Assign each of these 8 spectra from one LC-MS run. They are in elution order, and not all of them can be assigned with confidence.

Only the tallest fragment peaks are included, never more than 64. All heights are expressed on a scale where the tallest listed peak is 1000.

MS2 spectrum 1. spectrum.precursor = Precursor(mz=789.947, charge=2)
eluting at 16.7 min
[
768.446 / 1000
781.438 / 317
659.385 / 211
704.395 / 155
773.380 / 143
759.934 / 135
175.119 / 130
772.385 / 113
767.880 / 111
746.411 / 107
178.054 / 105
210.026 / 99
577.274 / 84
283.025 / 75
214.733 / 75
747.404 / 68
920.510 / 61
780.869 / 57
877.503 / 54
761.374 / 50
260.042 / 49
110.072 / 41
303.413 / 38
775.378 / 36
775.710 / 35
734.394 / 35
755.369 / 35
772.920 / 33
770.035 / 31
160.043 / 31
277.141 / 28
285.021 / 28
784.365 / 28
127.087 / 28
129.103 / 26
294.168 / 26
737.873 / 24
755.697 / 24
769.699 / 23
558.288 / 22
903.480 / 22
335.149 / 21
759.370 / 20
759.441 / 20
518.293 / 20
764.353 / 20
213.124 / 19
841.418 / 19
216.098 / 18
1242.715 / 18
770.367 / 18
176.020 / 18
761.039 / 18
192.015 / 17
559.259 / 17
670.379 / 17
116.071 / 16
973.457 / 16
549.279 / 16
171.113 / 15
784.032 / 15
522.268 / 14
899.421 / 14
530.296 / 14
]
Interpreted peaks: 175.119 y1 +R; 659.385 y6; 294.168 b2 +HR; 920.510 b7; 277.141 b2-NH3; 518.293 b4-NH3; 903.480 b7-NH3; 781.438 parent-NH3 2+; 110.072 imm H
Sequence: HRQLVK[Carbamyl]DGLVSQR (25%) or anything else (75%)

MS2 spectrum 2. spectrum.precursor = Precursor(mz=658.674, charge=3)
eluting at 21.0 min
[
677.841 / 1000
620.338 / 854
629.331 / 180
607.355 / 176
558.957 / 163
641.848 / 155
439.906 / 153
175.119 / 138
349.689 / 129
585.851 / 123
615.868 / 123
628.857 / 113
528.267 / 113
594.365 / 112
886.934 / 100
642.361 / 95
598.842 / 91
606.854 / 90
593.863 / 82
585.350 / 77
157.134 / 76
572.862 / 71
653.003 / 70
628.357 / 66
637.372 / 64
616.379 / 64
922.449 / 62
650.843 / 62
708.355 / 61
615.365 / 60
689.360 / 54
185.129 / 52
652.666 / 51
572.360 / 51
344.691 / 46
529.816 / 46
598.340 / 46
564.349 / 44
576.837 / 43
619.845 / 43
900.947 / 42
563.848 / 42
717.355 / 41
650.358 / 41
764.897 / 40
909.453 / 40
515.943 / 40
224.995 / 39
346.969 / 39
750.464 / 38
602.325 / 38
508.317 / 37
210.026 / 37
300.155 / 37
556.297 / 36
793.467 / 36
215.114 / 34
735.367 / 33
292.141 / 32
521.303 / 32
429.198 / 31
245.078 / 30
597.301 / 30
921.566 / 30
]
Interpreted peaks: 175.119 y1 +R; 620.338 y6; 735.367 y7 +N[Deamidated]; 558.957 y15 3+; 597.301 y16 3+ +D; 185.129 b2 +LA; 300.155 b3 +D; 429.198 b4 +E; 556.297 b10 2+; 677.841 b12 2+ +QN[Deamidated]; 602.325 y6-H2O; 717.355 y7-H2O; 650.843 y12-NH3 2+; 708.355 y13-NH3 2+; 764.897 y14-NH3 2+; 886.934 y16-NH3 2+; 922.449 y17-NH3 2+; 157.134 a2; 652.666 parent-H2O 3+; 653.003 parent-NH3 3+; 245.078 int. DE
Sequence: LADELDAARRQN[Deamidated]GTLSSR (90%)
Elemental formula: C79H136N28O31
Intensity explained: 50%
Backbone bonds with an ion: 7 of 17
Species: Candidatus Nitrospira

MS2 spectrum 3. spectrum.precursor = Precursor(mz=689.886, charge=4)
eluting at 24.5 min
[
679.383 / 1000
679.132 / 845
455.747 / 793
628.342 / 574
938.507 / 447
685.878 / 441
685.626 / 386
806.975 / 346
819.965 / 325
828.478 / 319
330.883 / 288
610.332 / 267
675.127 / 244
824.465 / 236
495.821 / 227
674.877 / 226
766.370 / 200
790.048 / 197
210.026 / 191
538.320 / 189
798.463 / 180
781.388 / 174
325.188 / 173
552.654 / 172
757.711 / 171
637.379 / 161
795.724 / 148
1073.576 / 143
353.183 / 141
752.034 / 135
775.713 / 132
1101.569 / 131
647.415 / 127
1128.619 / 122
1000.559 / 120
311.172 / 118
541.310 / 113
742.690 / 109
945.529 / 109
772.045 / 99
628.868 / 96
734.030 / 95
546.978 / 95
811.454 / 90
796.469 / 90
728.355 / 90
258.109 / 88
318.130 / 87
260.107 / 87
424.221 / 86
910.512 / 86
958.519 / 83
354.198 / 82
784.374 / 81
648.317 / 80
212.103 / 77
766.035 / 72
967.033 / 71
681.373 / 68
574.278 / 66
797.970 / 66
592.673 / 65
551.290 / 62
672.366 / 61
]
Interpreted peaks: 495.821 y8 2+; 330.883 y8 3+; 637.379 y11 2+ +PAD; 828.478 y14 2+ +PNK[Carbamyl]; 552.654 y14 3+; 967.033 y16 2+ +NY; 541.310 b5; 628.342 b6 +S; 824.465 b8 +PV; 938.507 b9 +N; 1101.569 b10 +Y; 551.290 b10 2+; 628.868 y11-NH3 2+; 819.965 y14-NH3 2+; 958.519 y16-NH3 2+; 610.332 b6-H2O; 354.198 b7-H2O 2+; 796.469 a8; 910.512 a9; 1073.576 a10; 685.626 parent-NH3 4+; 311.172 int. PVN; 685.878 parent-NH3 4+ M+1
Sequence: RLEAASPVNYPNK[Carbamyl]PADRPIRPVPR (40%) or anything else (60%)

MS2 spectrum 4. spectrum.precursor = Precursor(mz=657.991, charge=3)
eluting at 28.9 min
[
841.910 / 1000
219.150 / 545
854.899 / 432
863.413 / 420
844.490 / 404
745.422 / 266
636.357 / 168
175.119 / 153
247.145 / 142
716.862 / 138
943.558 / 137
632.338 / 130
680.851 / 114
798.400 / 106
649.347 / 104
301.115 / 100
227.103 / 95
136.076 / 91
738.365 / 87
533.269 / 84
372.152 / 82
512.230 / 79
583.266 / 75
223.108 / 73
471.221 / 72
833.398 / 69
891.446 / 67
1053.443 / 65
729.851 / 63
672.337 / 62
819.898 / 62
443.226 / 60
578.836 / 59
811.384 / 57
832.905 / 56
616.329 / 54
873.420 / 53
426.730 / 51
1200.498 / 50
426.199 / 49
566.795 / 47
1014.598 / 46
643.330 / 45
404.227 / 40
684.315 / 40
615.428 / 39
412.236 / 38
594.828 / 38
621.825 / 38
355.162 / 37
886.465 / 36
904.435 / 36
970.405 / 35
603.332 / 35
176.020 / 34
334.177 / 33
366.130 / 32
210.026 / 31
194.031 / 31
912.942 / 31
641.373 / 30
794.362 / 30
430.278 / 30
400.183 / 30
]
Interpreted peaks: 175.119 y1 +R; 603.332 y5; 566.795 y10 2+; 616.329 y11 2+ +V; 680.851 y12 2+ +E; 738.365 y13 2+ +D; 819.898 y14 2+ +Y; 863.413 y15 2+ +S; 912.942 y16 2+ +V; 247.145 b2 +FV; 334.177 b3 +S; 873.420 y8-NH3; 672.337 y12-NH3 2+; 729.851 y13-NH3 2+; 811.384 y14-NH3 2+; 854.899 y15-NH3 2+; 904.435 y16-NH3 2+; 219.150 a2; 366.130 int. SYD; 136.076 imm Y
Sequence: FVSYDEVAK[Carbamyl]ASESQGRR (85%) or anything else (15%)
Elemental formula: C83H130N26O30
Intensity explained: 37%
Backbone bonds with an ion: 9 of 16
Species: Candidatus Nitrospira

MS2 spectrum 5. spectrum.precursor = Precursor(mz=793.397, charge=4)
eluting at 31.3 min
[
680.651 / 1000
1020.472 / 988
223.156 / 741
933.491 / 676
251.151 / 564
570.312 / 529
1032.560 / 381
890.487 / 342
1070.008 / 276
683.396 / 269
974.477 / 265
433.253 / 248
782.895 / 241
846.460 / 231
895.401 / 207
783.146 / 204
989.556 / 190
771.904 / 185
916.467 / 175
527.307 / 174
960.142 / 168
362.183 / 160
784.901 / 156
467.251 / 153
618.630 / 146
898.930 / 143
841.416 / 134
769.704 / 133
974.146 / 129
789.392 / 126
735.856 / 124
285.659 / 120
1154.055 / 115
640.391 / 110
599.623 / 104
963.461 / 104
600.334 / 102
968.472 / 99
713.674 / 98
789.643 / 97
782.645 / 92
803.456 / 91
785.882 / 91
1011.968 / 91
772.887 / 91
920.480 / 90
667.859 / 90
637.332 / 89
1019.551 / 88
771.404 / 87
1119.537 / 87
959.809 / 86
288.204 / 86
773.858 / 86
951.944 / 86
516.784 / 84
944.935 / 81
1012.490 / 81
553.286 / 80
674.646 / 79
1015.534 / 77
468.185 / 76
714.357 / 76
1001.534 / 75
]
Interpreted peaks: 433.253 y3 +SK[Carbamyl]R; 570.312 y4 +H; 285.659 y4 2+; 683.396 y5 +L; 846.460 y6 +Y; 933.491 y7 +S; 467.251 y7 2+; 1032.560 y8 +V; 516.784 y8 2+; 968.472 y17 2+; 974.146 y26 3+; 251.151 b2 +HI; 637.332 b6; 1001.534 b9 +AHR; 667.859 b12 2+ +PHV; 841.416 b15 2+ +TMD; 898.930 b16 2+ +D; 599.623 b16 3+; 618.630 b17 3+ +G; 1020.472 b19 2+ +AD; 680.651 b19 3+; 1070.008 b20 2+ +V; 713.674 b20 3+; 1119.537 b21 2+ +V; 553.286 y4-NH3; 916.467 y7-NH3; 1015.534 y8-NH3; 362.183 b3-H2O; 1011.968 b19-NH3 2+; 1154.055 b22-H2O 2+; 223.156 a2; 974.477 y26 3+ M+1
Sequence: HIESAVAHRPHVTMDDGADVVSYLHSK[Carbamyl]R (90%)
Elemental formula: C135H212N44O43S
Intensity explained: 68%
Backbone bonds with an ion: 15 of 27
Species: Candidatus Nitrospira

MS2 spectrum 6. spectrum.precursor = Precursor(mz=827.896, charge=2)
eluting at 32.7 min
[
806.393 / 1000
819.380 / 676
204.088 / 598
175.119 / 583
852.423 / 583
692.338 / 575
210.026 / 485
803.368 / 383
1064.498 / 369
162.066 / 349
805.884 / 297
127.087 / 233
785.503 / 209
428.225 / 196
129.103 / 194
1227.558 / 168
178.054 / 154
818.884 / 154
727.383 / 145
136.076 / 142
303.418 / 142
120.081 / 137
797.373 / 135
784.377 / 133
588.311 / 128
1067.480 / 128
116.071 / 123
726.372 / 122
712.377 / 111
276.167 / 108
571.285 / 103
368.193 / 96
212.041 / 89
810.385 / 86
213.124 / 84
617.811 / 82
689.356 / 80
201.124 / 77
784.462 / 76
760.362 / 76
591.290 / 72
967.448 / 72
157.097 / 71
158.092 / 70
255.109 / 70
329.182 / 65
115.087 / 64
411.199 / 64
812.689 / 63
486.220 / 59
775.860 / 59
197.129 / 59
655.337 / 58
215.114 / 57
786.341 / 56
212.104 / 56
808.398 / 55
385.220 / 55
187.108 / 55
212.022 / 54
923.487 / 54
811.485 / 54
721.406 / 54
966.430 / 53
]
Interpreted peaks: 175.119 y1 +R; 276.167 y2 +T; 588.311 y5 +PNT; 689.356 y6 +T; 852.423 y7 +Y; 967.448 y8 +D; 1064.498 y9 +P; 1227.558 y10 +Y; 692.338 y11 2+ +R; 157.097 b1 +[Carbamyl]-L; 428.225 b3 +DR; 591.290 b4 +Y; 803.368 b6 +PD; 966.430 b7 +Y; 1067.480 b8 +T; 158.092 y1-NH3; 571.285 y5-NH3; 411.199 b3-NH3; 786.341 b6-NH3; 129.103 a1; 818.884 parent-H2O 2+; 819.380 parent-NH3 2+; 212.104 int. PN; 136.076 imm Y
Sequence: [Carbamyl]-LDRYPDYTPNTTR (85%) or anything else (15%)
Elemental formula: C71H107N21O25
Intensity explained: 46%
Backbone bonds with an ion: 10 of 12
Species: Candidatus Nitrospira

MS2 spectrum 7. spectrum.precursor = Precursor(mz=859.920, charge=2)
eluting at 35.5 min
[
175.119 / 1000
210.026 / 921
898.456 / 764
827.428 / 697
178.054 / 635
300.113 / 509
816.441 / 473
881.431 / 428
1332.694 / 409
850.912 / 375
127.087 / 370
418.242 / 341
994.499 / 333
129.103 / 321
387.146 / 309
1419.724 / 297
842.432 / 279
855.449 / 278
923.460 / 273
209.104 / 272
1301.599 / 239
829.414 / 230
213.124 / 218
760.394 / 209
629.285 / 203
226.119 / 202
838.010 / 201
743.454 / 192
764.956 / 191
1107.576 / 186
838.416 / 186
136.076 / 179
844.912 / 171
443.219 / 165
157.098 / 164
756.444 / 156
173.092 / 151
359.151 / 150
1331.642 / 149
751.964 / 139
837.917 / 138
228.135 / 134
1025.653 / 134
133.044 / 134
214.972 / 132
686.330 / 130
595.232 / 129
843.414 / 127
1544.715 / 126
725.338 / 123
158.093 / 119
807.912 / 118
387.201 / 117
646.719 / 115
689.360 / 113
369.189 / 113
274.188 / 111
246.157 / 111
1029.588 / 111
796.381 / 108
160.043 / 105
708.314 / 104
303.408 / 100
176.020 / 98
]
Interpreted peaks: 175.119 y1 +R; 246.157 y2 +A; 418.242 y4 +AT; 689.360 y7 +AAE; 760.394 y8 +A; 923.460 y9 +Y; 994.499 y10 +A; 1107.576 y11 +L; 1332.694 y13 +PQ; 1419.724 y14 +S; 300.113 b2 +C[Pyro-carbamidomethyl]R; 387.146 b3 +S; 725.338 b6 +PQL; 796.381 b7 +A; 1301.599 b12; 1544.715 b15 +ATA; 158.093 y1-NH3; 595.232 b5-NH3; 708.314 b6-NH3; 359.151 a3; 850.912 parent-H2O 2+; 136.076 imm Y
Sequence: C[Pyro-carbamidomethyl]RSPQLAYAAAEATAR (75%) or anything else (25%)

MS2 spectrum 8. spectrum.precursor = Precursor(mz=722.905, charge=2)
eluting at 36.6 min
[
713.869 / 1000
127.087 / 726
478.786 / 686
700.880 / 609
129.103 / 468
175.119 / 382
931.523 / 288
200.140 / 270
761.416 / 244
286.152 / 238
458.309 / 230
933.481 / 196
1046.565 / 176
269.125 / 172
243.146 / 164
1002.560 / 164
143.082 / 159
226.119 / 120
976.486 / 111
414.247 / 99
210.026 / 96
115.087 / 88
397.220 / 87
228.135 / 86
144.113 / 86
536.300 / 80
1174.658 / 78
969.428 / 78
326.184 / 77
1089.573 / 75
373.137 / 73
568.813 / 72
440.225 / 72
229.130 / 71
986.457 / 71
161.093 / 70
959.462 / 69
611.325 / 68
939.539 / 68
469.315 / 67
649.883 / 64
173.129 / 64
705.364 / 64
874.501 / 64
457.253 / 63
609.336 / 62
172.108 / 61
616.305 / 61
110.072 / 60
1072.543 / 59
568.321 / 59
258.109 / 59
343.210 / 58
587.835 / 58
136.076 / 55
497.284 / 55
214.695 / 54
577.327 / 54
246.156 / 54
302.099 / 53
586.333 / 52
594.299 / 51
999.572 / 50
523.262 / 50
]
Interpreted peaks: 175.119 y1 +R; 976.486 y7; 1089.573 y8 +L; 609.336 y9 2+ +K; 228.135 b2 +NI; 469.315 b4 +KL; 959.462 y7-NH3; 1072.543 y8-NH3; 200.140 a2
Sequence: NIKLSWDEIK[Carbamyl]R (25%) or anything else (75%)

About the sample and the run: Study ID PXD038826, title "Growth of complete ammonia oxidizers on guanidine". The sample material stems from Candidatus Nitrospira inopinata. Enzymatic digestion was performed using trypsin. Precursors were fragmented using HCD; instrument: Q Exactive HF.